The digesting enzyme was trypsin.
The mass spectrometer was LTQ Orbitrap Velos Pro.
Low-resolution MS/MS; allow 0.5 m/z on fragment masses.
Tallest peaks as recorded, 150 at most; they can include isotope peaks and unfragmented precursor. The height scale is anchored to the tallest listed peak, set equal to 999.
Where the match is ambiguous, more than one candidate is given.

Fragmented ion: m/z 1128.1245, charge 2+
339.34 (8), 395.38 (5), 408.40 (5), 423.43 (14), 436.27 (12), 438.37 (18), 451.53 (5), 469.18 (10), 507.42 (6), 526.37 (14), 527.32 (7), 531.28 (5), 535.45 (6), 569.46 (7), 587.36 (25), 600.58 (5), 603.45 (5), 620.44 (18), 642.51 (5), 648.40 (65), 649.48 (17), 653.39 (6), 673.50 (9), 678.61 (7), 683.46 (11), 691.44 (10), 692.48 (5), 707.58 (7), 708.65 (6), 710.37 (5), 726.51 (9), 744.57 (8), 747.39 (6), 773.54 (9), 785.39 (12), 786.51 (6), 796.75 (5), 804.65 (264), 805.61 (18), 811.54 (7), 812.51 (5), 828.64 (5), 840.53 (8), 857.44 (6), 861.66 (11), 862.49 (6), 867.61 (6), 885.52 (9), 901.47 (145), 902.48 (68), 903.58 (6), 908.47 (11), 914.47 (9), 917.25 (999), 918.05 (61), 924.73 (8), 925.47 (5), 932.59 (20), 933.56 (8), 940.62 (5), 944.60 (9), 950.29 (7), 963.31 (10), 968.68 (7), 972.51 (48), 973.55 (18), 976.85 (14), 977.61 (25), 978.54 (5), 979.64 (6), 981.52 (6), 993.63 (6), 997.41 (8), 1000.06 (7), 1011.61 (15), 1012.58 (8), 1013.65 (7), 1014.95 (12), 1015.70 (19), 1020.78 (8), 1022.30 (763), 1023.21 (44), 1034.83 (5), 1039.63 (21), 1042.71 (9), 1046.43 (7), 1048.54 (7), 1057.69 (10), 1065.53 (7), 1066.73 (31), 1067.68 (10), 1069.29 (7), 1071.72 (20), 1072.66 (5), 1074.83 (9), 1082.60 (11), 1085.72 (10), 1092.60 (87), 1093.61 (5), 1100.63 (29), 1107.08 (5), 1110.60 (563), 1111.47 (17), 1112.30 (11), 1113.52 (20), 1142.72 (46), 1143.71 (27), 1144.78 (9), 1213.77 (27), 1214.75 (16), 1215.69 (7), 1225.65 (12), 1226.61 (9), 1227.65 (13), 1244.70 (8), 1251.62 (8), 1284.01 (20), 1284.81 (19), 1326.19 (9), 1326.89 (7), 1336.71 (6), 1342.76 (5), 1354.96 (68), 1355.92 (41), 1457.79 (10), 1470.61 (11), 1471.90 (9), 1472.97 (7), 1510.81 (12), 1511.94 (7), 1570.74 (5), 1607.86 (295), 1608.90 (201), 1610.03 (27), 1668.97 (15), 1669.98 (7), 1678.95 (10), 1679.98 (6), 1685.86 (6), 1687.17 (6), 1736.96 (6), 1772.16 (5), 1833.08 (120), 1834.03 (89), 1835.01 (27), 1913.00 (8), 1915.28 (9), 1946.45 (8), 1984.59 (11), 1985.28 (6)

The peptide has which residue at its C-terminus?
It is arginine (R).

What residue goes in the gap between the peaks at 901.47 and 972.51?
Between the peaks lies a gap of 71.04, matching alanine (A), for which the residue mass is 71.04.

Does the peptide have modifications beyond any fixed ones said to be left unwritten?
Yes. Reportable: carbamidomethylation on C18.

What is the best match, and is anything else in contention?
1) LVPIPGAPPSLAGLAPGC[Carbamidomethyl]PFAPR [0.99]

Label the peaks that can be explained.
587.36 is y5, 901.47 is y8, 972.51 is y9, 1213.77 is y12, 1607.86 is y16, 1833.08 is y19, 917.25 is y19²⁺, 1022.30 is y21²⁺, 648.40 is b7, 1284.01 is b14, 1354.96 is b15, 804.65 is y7 or y16²⁺, 649.48 is b7 isotope, 902.48 is y8 isotope, 973.55 is y9 isotope, 1214.75 is y12 isotope, 1355.92 is b15 isotope, 1608.90 is y16 isotope, 1834.03 is y19 isotope